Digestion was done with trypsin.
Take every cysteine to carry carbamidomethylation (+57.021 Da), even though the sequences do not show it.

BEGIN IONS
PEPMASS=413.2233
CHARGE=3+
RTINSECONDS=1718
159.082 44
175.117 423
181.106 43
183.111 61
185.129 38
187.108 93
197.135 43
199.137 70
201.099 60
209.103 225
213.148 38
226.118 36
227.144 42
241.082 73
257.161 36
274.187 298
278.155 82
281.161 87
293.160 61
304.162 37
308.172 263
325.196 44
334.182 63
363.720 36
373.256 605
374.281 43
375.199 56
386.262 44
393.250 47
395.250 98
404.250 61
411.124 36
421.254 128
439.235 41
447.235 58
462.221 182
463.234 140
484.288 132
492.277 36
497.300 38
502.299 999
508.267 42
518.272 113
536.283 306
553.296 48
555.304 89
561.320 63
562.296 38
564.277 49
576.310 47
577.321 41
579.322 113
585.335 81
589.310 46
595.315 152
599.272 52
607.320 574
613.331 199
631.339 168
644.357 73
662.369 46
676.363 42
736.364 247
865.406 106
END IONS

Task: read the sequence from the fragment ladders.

The precursor is at m/z 413.2233, its charge is 3+, and its neutral mass is 1236.648 Da.

From a start of water plus a proton (19.018), the y ions read from the C-terminal end:
y1 175.117: +156.099 = R
y2 274.187: +99.070 = V
y3 373.256: +99.069 = V
y4 502.299: +129.043 = E
y5 631.339: +129.040 = E
Spacing between the final y ion and MH+: 606.32 = a gap (residues unknown)

b series, N-terminal residue first, counted from a proton (1.007):
b2 209.103: +208.096 = a gap that may be A + H (this step gives no order)
b3 308.172: +99.069 = V
b4 421.254: +113.082 = L/I
b5 536.283: +115.029 = D
b6 607.320: +71.037 = A
b7 736.364: +129.044 = E
b8 865.406: +129.042 = E
Delta mass, final b ion to full peptide (MH+ minus water): 354.24 = a gap (residues unknown)

Result: (208.096 Da)VLDAEEVVR, incomplete where a mass is shown. L = Leu or Ile.

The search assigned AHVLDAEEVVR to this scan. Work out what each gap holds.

Gap 208.096 -> AH (208.096)
The whole peptide comes to 1236.646 Da, against 1236.648 measured.

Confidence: firm, 99%
Fragment ions:
y(4): 502.299
y(3): 373.256
b(6): 607.320
y(1): 175.117
b(5): 536.283
y(2): 274.187
b(3): 308.172
b(7): 736.364
b(2): 209.103
y(5)-H2O: 613.331
y(5): 631.339
y(4)-H2O: 484.288
b(4): 421.254
b(5)-H2O: 518.272
a(6): 579.322
b(8): 865.406
b(6)-H2O: 589.310
a(2): 181.106
b(6)++: 304.162
y(2)-NH3: 257.161